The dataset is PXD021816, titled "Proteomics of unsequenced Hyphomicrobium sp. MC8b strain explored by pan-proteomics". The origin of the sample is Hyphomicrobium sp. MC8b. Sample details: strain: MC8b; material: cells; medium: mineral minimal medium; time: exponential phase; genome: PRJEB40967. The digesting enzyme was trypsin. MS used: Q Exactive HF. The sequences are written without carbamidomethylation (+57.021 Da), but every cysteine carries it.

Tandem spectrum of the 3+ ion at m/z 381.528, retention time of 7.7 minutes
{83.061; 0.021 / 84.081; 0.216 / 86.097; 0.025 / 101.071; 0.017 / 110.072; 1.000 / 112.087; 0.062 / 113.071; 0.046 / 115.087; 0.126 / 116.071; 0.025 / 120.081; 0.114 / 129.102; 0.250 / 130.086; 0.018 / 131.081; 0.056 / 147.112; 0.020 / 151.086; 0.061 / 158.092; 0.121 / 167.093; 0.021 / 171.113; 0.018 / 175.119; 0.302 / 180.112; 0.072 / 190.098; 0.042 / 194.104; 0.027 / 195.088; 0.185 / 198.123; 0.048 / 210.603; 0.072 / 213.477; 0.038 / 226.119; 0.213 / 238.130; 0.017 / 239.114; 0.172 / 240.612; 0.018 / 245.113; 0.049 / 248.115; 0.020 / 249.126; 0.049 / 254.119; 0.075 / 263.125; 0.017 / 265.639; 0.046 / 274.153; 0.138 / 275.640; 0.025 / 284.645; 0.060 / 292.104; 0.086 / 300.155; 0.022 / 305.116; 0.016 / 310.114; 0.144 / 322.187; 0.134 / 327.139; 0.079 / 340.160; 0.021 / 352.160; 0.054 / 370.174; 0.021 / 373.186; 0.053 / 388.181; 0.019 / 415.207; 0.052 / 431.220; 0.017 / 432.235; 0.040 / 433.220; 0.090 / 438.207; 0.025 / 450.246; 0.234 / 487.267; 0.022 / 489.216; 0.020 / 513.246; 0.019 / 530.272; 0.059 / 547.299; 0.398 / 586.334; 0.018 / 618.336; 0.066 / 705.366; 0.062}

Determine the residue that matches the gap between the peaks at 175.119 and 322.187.
That is a gap of 147.068, so it matches phenylalanine (F) (residue mass 147.068).

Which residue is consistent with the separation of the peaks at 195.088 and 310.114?
The distance between the peaks is 115.026, which fits the residue mass of aspartate (D), 115.027.

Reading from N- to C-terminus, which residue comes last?
Arginine (R).

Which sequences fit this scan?
HGDKSAPQFR
Match probability: 0.99
Could also be: none

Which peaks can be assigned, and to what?
84.081 → K-NH3 immonium
101.071 → Q immonium
110.072 → H immonium
112.087 → R-NH3 immonium
120.081 → F immonium
158.092 → y1-NH3
167.093 → a2
175.119 → y1
195.088 → b2
198.123 → int(PQ-CO)
210.603 → b4-H2O++
226.119 → int(PQ)
254.119 → b5-H2O++
263.125 → b5++
265.639 → y4-NH3++
274.153 → y4++
292.104 → b3-H2O
310.114 → b3
322.187 → y2
373.186 → int(PQF)
388.181 → int(GDKS)
432.235 → y3-H2O
433.220 → y3-NH3
438.207 → b4
450.246 → y3
530.272 → y4-NH3
547.299 → y4
618.336 → y5
705.366 → y6

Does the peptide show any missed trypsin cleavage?
Missed cleavages: 1; C-terminal to K4.

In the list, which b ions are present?
b2, b3, b4 and b5.

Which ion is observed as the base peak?
It is H immonium at m/z 110.072: the immonium ion of histidine.

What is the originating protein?
Large ribosomal subunit protein uL4 (rplD, A0A1I7NCW4, Hyphomicrobium facile), residues 74 to 83 (shared; other genes: 1).